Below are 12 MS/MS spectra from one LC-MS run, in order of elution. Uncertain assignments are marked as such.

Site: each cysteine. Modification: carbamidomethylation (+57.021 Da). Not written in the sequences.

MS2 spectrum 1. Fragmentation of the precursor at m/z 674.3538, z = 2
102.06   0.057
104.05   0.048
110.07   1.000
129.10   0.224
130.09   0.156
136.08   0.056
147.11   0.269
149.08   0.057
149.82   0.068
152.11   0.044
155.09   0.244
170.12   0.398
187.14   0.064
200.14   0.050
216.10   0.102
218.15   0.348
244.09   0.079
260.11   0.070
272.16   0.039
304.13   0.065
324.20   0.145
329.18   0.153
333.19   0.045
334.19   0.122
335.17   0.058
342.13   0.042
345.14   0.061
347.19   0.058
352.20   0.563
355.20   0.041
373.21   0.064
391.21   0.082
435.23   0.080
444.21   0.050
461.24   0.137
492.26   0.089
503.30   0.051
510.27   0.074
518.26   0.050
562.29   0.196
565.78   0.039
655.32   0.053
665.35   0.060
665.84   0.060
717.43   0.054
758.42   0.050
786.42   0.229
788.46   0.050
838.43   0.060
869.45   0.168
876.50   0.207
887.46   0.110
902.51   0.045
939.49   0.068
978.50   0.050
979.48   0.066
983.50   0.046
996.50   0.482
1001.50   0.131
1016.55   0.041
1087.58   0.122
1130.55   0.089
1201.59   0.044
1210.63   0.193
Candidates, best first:
  HK[+86.0368]GTYLTNEAK (0.90)
Calculated mass: 1346.6830 Da; Precursor mass error: +7.4 ppm; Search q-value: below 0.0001; From protein: Cell adhesion molecule 2 (Cadm2, Q8BLQ9); Location: 395-405; Taxon: Mus musculus
Peaks accounted for: 102.06: imm. E, 110.07: imm. H, 129.10: y1-H2O+, 130.09: y1-NH3+, 136.08: imm. Y, 147.11: y1+, 200.14: y2-H2O+, 216.10: internal TN, 218.15: y2+, 244.09: internal NE, 272.16: internal K[+86.0368]G, 324.20: a2+, 329.18: y3-H2O+, 334.19: b2-H2O+, 335.17: b2-NH3+, 345.14: internal TNE, 347.19: y3+, 352.20: b2+, 355.20: internal K[+86.0368]GT-H2O, 373.21: internal K[+86.0368]GT, 391.21: b3-H2O+, 435.23: b7-H2O++, 444.21: y4-NH3+, 461.24: y4+, 492.26: b4-H2O+, 510.27: b4+, 562.29: y5+, 565.78: b9++, 655.32: b5-H2O+, 665.35: precursor-H2O++, 665.84: precursor-H2O++ 13C, 758.42: a6+, 786.42: b6+, 838.43: y7+, 869.45: b7-H2O+, 887.46: b7+, 939.49: y8+, 978.50: y9-H2O+, 979.48: y9-NH3+, 983.50: b8-H2O+, 996.50: y9+, 1001.50: b8+, 1130.55: b9+, 1201.59: b10+, 1210.63: y10+

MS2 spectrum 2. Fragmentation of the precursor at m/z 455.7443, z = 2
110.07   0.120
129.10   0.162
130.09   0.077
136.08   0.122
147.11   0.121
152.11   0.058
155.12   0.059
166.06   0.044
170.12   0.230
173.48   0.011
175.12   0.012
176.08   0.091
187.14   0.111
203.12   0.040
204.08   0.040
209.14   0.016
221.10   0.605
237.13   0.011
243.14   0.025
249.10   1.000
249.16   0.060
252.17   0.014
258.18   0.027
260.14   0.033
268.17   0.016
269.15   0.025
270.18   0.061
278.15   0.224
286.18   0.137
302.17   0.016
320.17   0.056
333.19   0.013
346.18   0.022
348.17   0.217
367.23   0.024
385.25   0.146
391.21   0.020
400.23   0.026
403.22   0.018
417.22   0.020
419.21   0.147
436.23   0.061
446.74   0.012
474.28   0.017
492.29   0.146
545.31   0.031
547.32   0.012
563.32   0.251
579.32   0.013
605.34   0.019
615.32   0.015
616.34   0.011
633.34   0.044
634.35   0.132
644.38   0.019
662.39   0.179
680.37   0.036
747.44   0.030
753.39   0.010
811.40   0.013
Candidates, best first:
  VMTSK[+86.0368]MK (0.40)
Peaks accounted for: 129.10: y1-H2O+, 130.09: y1-NH3+, 147.11: y1+, 203.12: a2+, 260.14: y2-H2O+, 278.15: y2+, 446.74: precursor-H2O++, 474.28: y3-H2O+, 492.29: y3+, 579.32: y4+, 615.32: b5-H2O+, 680.37: y5+, 811.40: y6+

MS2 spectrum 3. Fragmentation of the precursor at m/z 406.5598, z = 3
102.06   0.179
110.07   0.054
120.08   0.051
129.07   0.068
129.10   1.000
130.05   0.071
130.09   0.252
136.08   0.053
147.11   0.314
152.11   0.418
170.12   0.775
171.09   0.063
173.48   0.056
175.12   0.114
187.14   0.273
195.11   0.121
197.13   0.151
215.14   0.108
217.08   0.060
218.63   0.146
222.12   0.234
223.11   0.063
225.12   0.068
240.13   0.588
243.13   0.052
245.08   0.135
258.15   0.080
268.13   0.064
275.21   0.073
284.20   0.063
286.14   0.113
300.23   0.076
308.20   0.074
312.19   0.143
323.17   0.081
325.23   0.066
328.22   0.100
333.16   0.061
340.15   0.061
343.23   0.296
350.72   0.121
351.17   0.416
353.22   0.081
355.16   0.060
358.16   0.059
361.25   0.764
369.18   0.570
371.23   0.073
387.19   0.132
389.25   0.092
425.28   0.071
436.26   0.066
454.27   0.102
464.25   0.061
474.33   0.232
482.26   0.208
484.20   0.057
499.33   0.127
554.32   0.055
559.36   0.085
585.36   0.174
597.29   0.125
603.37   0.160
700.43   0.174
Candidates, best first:
  EKELDELK[+86.0368]K (0.90)
Calculated mass: 1216.6551 Da; Precursor mass error: +2.0 ppm; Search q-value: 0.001; From protein: Sodium/potassium-transporting ATPase subunit alpha-2 (Atp1a2, Q6PIE5); Location: 27-35; Taxon: Mus musculus
Peaks accounted for: 102.06: a1+, 129.10: y1-H2O+, 130.09: y1-NH3+, 147.11: y1+, 240.13: b2-H2O+, 258.15: b2+, 340.15: internal ELD-H2O, 343.23: y2-H2O+, 353.22: internal KEL-H2O, 358.16: internal ELD, 361.25: y2+, 369.18: b3-H2O+, 371.23: internal KEL, 387.19: b3+, 474.33: y3+, 482.26: b4-H2O+, 585.36: y4-H2O+, 597.29: b5-H2O+, 603.37: y4+

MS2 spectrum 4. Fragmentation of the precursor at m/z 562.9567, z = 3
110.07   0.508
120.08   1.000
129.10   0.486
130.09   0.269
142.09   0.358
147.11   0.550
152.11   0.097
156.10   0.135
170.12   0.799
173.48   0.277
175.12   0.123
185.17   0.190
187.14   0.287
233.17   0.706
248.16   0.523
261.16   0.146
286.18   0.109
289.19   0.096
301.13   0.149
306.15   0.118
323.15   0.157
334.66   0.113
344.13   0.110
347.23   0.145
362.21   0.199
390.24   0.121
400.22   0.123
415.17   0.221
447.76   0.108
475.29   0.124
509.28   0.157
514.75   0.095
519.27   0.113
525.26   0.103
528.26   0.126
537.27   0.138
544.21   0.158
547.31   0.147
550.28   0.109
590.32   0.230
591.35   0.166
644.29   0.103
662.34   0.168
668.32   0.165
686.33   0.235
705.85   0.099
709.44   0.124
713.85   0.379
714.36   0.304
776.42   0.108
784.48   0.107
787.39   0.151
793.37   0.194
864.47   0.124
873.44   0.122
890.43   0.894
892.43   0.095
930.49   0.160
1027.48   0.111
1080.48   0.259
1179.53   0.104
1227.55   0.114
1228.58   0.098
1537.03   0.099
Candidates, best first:
  IFK[+86.0368]ANHPMDAEVTK (0.90)
Calculated mass: 1685.8447 Da; Precursor mass error: +2.1 ppm; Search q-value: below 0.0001; From protein: AP-2 complex subunit alpha-1 (Ap2a1, P17426); Location: 892-905; Taxon: Mus musculus
Peaks accounted for: 110.07: imm. H, 120.08: imm. F, 129.10: y1-H2O+, 130.09: y1-NH3+, 147.11: y1+, 233.17: a2+, 248.16: y2+, 261.16: b2+, 286.18: internal K[+86.0368]A, 323.15: internal ANH, 344.13: internal PMD, 347.23: y3+, 362.21: internal FK[+86.0368], 475.29: b3+, 544.21: internal PMDAE, 547.31: y5+, 662.34: y6+, 713.85: y12++, 787.39: y13++, 793.37: y7+, 890.43: y8+, 1027.48: y9+

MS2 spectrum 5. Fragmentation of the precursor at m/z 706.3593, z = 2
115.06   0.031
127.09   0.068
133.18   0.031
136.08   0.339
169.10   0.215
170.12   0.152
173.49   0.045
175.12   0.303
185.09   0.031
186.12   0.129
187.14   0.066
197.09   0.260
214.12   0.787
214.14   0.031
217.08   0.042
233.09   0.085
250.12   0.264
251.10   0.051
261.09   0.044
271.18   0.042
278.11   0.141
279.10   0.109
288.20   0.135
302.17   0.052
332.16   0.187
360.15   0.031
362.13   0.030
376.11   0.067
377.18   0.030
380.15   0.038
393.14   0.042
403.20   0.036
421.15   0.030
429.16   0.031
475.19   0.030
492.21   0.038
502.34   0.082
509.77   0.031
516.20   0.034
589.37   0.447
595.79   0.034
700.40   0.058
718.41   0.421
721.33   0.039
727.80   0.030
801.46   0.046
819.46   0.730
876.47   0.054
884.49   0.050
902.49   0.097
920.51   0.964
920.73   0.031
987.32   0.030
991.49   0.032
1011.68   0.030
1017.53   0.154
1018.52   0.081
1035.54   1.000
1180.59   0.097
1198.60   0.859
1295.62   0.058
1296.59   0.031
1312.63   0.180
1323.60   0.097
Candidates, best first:
  VNYDTTESK[+86.0368]LR (0.90)
Calculated mass: 1410.6991 Da; Precursor mass error: +3.5 ppm; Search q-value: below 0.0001; From protein: U1 small nuclear ribonucleoprotein 70 kDa (Snrnp70, Q62376); Location: 110-120; Taxon: Mus musculus
Peaks accounted for: 136.08: imm. Y, 175.12: y1+, 186.12: a2+, 197.09: b2-NH3+, 214.12: b2+, 217.08: internal DT, 250.12: internal NY-CO, 251.10: internal YD-CO, 271.18: y2-NH3+, 278.11: internal NY, 279.10: internal YD, 288.20: y2+, 302.17: internal SK[+86.0368], 360.15: b3-NH3+, 377.18: b3+, 380.15: internal YDT, 393.14: internal NYD, 475.19: b4-NH3+, 492.21: b4+, 502.34: y3+, 589.37: y4+, 700.40: y5-H2O+, 718.41: y5+, 819.46: y6+, 902.49: y7-H2O+, 920.51: y7+, 1017.53: y8-H2O+, 1035.54: y8+, 1180.59: y9-H2O+, 1198.60: y9+, 1295.62: y10-NH3+, 1312.63: y10+

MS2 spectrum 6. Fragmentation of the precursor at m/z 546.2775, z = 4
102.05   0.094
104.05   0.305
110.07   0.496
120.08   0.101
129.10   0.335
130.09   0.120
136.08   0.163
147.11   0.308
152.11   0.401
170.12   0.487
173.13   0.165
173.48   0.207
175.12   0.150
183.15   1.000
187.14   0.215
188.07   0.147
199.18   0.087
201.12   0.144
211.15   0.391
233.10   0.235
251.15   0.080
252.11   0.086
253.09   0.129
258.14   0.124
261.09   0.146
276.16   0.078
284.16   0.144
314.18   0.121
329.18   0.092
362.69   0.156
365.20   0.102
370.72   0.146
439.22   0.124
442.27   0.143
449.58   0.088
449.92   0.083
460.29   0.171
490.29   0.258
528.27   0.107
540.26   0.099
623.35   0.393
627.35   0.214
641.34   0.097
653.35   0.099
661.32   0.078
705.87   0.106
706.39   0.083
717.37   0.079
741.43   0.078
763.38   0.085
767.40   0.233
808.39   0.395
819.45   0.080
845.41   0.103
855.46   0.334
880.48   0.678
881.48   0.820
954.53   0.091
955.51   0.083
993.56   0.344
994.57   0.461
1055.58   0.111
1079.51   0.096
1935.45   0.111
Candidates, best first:
  MESSINHISQTVDIHK[+86.0368]EK (0.90)
Calculated mass: 2181.0736 Da; Precursor mass error: +3.3 ppm; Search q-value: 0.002
Peaks accounted for: 102.05: imm. E, 104.05: imm. M, 110.07: imm. H, 129.10: y1-H2O+, 130.09: y1-NH3+, 147.11: y1+, 233.10: a2+, 258.14: y2-H2O+, 261.09: b2+, 276.16: y2+, 314.18: y4++, 329.18: internal ISQ, 365.20: internal INH, 370.72: y5++, 490.29: y3+, 627.35: y4+, 641.34: y16+++, 855.46: y6+, 954.53: y7+, 1055.58: y8+

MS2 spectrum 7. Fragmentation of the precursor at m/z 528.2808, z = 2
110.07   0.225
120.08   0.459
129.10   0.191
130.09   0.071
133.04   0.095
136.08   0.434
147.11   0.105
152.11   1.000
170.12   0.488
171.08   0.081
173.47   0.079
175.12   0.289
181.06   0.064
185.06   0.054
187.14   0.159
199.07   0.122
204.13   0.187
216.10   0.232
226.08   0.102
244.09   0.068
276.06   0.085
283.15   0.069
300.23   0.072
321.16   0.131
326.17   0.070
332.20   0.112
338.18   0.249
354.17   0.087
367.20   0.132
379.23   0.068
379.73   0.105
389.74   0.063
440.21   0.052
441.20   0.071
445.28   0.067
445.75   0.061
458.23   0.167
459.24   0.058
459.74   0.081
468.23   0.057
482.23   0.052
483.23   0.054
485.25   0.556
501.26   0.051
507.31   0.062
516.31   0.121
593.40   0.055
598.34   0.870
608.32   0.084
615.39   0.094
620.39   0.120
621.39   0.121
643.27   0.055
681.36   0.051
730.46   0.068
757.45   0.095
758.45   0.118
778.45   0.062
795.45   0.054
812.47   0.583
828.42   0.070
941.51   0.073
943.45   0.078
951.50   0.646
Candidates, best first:
  NEK[+86.0368]LFYR (0.90)
Calculated mass: 1054.5447 Da; Precursor mass error: +2.2 ppm; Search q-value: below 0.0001
Peaks accounted for: 120.08: imm. F, 136.08: imm. Y, 175.12: y1+, 216.10: a2+, 226.08: b2-H2O+, 244.09: b2+, 321.16: y2-NH3+, 338.18: y2+, 440.21: b3-H2O+, 441.20: b3-NH3+, 458.23: b3+, 468.23: y3-NH3+, 485.25: y3+, 598.34: y4+, 795.45: y5-NH3+, 812.47: y5+, 941.51: y6+

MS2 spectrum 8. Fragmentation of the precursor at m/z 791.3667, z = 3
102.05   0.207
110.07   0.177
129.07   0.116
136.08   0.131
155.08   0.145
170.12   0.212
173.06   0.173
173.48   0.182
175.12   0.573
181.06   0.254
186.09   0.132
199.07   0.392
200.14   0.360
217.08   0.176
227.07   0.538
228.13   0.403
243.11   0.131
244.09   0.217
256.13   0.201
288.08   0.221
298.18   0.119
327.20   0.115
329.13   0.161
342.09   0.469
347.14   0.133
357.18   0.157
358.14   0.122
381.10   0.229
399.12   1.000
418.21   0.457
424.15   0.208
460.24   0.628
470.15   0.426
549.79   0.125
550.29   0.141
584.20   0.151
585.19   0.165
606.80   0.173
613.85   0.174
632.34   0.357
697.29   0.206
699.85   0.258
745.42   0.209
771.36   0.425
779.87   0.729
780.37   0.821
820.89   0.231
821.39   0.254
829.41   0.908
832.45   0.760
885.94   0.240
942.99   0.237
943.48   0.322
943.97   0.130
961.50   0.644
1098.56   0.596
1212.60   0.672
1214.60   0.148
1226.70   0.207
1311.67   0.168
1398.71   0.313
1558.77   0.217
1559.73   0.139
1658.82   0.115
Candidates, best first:
  EDDGANIVCSVNHESLK[+86.0368]GADR (0.90)
Calculated mass: 2371.0710 Da; Precursor mass error: +3.1 ppm; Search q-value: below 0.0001; From protein: Cell adhesion molecule 3 (Cadm3, Q99N28); Location: 199-219; Taxon: Mus musculus
Peaks accounted for: 102.05: a1+, 110.07: imm. H, 129.07: internal GA, 173.06: internal DG, 175.12: y1+, 186.09: internal AN, 200.14: internal NI-CO, 217.08: a2+, 227.07: b2-H2O+, 228.13: internal NI, 243.11: internal GAN, 244.09: internal DGA, 288.08: internal DDG, 327.20: internal NIV, 329.13: internal VCS-H2O, 342.09: b3-H2O+, 347.14: internal VCS, 358.14: internal DGAN, 399.12: b4-H2O+, 418.21: y4+, 470.15: b5-H2O+, 549.79: y9++, 550.29: y9++ 13C, 584.20: b6-H2O+, 606.80: y10++, 632.34: y5+, 699.85: y12++, 745.42: y6+, 771.36: y13-NH3++, 779.87: y13++, 780.37: y13++ 13C, 820.89: y14-NH3++, 821.39: y14-NH3++ 13C, 829.41: y14++, 832.45: y7+, 885.94: y15++, 943.48: y8-H2O+, 961.50: y8+, 1098.56: y9+, 1212.60: y10+, 1311.67: y11+, 1398.71: y12+

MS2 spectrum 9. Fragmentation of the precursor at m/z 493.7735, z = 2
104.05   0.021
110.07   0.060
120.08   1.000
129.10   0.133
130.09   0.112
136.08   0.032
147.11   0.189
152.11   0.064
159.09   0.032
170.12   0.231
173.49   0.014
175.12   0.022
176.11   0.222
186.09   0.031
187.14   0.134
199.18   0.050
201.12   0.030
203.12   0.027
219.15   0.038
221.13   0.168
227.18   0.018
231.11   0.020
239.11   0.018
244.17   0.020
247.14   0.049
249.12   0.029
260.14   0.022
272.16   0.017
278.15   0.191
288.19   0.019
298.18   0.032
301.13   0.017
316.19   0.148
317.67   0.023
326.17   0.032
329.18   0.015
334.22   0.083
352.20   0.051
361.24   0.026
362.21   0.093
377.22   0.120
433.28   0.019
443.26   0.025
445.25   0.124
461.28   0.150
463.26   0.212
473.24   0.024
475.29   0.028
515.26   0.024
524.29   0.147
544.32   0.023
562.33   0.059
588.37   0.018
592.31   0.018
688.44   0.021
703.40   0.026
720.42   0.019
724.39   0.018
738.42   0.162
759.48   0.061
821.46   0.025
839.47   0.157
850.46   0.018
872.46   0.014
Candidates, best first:
  FTK[+86.0368]FVMK (0.90)
Calculated mass: 985.5307 Da; Precursor mass error: +1.8 ppm; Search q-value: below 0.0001; From protein: MOB-like protein phocein (Mob4, Q6PEB6); Location: 191-197; Taxon: Mus musculus
Peaks accounted for: 104.05: imm. M, 120.08: imm. F, 129.10: y1-H2O+, 130.09: y1-NH3+, 147.11: y1+, 219.15: internal FV-CO, 221.13: a2+, 231.11: b2-H2O+, 247.14: internal FV, 249.12: b2+, 260.14: y2-H2O+, 278.15: y2+, 288.19: internal TK[+86.0368]-CO, 298.18: internal TK[+86.0368]-H2O, 316.19: internal TK[+86.0368], 362.21: internal K[+86.0368]F, 377.22: y3+, 445.25: b3-H2O+, 461.28: internal K[+86.0368]FV, 463.26: b3+, 524.29: y4+, 562.33: internal TK[+86.0368]FV, 592.31: b4-H2O+, 738.42: y5+, 821.46: y6-H2O+, 839.47: y6+

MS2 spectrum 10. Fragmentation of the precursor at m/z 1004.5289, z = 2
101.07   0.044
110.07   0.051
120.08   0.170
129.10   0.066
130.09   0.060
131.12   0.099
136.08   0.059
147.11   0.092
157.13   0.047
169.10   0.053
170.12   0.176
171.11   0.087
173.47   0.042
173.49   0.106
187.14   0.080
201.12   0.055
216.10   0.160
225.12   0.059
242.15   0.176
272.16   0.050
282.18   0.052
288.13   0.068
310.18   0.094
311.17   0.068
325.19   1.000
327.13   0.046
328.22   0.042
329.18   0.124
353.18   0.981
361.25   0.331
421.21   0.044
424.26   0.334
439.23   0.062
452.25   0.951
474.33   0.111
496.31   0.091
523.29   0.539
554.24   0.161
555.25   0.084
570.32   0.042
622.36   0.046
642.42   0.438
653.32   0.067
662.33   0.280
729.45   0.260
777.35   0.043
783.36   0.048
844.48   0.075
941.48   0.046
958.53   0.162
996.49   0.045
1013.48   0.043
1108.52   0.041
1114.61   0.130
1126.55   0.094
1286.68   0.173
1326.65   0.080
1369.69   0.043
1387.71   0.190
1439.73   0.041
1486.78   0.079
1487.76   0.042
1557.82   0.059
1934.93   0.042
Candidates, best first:
  LQSQLLSIEK[+86.0368]EVDEYK (0.40)
Peaks accounted for: 101.07: imm. Q, 129.10: y1-H2O+, 130.09: y1-NH3+, 136.08: imm. Y, 147.11: y1+, 225.12: b2-NH3+, 242.15: b2+, 310.18: y2+, 311.17: b3-H2O+, 329.18: b3+, 421.21: y3-H2O+, 439.23: y3+, 554.24: y4+, 570.32: b5+, 653.32: y5+, 996.49: y7+, 1108.52: y8-NH3+

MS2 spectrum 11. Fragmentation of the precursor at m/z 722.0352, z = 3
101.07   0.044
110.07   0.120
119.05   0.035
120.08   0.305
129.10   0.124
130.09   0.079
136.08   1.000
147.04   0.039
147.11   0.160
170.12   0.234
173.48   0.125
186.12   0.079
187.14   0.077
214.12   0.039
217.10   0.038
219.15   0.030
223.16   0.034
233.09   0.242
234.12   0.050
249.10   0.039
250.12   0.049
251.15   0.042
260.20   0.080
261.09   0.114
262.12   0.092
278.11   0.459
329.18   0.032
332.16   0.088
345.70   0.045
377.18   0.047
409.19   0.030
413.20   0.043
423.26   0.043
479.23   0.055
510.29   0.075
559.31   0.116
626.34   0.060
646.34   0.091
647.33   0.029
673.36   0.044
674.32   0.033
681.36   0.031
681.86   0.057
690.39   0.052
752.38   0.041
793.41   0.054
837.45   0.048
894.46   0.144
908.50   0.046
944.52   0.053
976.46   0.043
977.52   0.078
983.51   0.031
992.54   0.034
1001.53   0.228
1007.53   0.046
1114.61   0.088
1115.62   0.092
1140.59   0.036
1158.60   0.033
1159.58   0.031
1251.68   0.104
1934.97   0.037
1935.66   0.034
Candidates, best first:
  YNVFNFQHIGGK[+86.0368]YSYLK (0.90)
Calculated mass: 2163.0789 Da; Precursor mass error: +2.2 ppm; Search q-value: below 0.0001; From protein: Metabotropic glutamate receptor 3 (Grm3, Q9QYS2); Location: 466-482; Taxon: Mus musculus
Peaks accounted for: 101.07: imm. Q, 110.07: imm. H, 120.08: imm. F, 129.10: y1-H2O+, 130.09: y1-NH3+, 136.08: imm. Y, 147.11: y1+, 186.12: internal NV-CO, 214.12: internal NV, 223.16: internal HI-CO, 234.12: internal FN-CO, 250.12: a2+, 251.15: internal HI, 260.20: y2+, 261.09: b2-NH3+, 262.12: internal FN, 278.11: b2+, 329.18: internal GGK[+86.0368], 377.18: b3+, 409.19: internal FNF, 413.20: internal FQH, 423.26: y3+, 510.29: y4+, 626.34: y10++, 673.36: y5+, 681.36: y11-H2O++, 681.86: y11-NH3++, 894.46: y14++, 944.52: y7+, 1001.53: y8+, 1251.68: y10+

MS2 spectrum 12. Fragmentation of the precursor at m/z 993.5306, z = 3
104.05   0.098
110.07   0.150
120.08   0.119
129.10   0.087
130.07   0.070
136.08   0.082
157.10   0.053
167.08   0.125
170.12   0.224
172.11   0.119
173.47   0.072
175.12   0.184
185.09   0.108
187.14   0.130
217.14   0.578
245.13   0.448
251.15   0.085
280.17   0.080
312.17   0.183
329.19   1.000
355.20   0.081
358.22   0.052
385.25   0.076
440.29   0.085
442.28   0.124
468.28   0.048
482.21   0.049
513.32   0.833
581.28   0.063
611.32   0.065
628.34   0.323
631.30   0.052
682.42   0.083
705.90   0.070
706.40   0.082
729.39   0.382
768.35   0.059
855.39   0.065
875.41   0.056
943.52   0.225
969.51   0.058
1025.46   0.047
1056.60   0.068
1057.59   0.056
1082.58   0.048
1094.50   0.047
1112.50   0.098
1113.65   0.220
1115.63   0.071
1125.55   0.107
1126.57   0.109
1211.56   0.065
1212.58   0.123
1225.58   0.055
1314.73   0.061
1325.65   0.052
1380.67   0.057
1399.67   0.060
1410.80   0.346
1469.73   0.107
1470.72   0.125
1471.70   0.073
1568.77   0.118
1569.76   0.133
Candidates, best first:
  MLISSEDVLHSWAVPSLGLK[+86.0368]TDAIPGR (0.90)
Calculated mass: 2977.5583 Da; Precursor mass error: +3.9 ppm; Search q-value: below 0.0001
Peaks accounted for: 104.05: imm. M, 110.07: imm. H, 157.10: internal PS-CO, 167.08: internal PS-H2O, 175.12: y1+, 185.09: internal PS, 217.14: a2+, 245.13: b2+, 251.15: internal LH, 312.17: y3-NH3+, 329.19: y3+, 355.20: internal AVPS, 358.22: b3+, 385.25: internal GLK[+86.0368], 442.28: y4+, 468.28: internal PSLGL, 482.21: internal HSWA, 513.32: y5+, 611.32: y6-NH3+, 628.34: y6+, 682.42: internal PSLGLK[+86.0368], 705.90: y13++, 706.40: y13++ 13C, 729.39: y7+, 875.41: b8+, 943.52: y8+, 1056.60: y9+, 1125.55: b10+, 1212.58: b11+, 1380.67: b12-H2O+, 1410.80: y13+, 1469.73: b13+, 1568.77: b14+

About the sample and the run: Sample species: Mus musculus. Digest: trypsin. Fragmentation by HCD; spectra measured on Q Exactive Plus.